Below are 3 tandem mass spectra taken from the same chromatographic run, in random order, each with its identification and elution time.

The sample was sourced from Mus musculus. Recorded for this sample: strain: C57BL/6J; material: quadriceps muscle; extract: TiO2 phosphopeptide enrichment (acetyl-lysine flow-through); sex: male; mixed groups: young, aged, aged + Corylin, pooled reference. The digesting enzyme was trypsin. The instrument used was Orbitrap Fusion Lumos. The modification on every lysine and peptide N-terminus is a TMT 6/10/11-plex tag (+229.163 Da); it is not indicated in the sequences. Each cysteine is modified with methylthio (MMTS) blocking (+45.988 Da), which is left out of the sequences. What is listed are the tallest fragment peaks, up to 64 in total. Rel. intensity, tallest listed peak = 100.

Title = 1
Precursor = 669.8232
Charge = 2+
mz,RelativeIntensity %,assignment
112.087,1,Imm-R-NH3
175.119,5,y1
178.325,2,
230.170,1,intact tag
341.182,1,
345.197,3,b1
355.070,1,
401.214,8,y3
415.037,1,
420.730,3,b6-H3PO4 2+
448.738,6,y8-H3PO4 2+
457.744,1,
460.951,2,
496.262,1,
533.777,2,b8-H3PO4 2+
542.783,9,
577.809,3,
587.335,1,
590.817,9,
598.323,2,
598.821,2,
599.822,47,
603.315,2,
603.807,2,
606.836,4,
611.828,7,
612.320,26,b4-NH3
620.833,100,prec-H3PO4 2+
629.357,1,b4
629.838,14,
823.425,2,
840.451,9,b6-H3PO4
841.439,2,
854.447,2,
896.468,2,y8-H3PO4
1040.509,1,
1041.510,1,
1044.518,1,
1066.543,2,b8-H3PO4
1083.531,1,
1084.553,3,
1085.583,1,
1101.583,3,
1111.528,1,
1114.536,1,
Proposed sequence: DAGRQT(+79.97)PER, 99%
Retention time: 9.1 min

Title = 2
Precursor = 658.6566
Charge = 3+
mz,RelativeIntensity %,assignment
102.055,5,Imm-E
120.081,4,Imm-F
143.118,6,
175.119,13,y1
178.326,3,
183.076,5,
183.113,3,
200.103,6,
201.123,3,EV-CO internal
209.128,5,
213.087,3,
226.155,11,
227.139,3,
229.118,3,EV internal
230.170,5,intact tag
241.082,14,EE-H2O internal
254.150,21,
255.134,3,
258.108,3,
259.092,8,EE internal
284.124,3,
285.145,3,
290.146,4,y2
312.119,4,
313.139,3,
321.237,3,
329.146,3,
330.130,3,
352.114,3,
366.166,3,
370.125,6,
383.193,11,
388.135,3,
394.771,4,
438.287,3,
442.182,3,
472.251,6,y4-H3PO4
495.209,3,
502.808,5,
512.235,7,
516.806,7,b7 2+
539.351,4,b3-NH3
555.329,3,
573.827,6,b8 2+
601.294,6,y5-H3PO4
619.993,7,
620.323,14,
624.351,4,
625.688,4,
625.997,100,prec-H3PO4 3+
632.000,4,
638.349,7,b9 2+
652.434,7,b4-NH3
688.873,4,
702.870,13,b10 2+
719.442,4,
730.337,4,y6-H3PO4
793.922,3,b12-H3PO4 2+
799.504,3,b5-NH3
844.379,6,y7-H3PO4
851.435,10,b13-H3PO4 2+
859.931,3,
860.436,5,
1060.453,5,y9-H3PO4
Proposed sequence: RIGIFSENEEVT(+79.97)DR, 99%
Retention time: 49.5 min

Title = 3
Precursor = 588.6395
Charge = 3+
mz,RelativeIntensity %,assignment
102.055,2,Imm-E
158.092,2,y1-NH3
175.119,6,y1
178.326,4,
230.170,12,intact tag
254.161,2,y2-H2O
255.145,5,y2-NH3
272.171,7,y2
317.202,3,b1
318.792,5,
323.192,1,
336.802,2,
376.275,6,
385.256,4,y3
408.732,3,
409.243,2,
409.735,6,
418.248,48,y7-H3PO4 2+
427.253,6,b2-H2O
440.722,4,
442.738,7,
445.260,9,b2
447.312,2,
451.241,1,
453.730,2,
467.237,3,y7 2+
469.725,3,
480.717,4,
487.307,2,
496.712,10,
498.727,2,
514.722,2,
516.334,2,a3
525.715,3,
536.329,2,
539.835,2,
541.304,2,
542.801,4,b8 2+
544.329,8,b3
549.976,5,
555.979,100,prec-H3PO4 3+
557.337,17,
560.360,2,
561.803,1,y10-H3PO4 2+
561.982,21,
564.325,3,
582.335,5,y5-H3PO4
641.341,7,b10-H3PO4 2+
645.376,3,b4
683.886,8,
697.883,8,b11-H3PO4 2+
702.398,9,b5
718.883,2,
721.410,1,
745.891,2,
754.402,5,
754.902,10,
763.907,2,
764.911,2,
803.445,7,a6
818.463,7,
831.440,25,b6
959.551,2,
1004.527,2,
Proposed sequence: SQVTGEPRQS(+79.97)LPR, 99%
Retention time: 28.2 min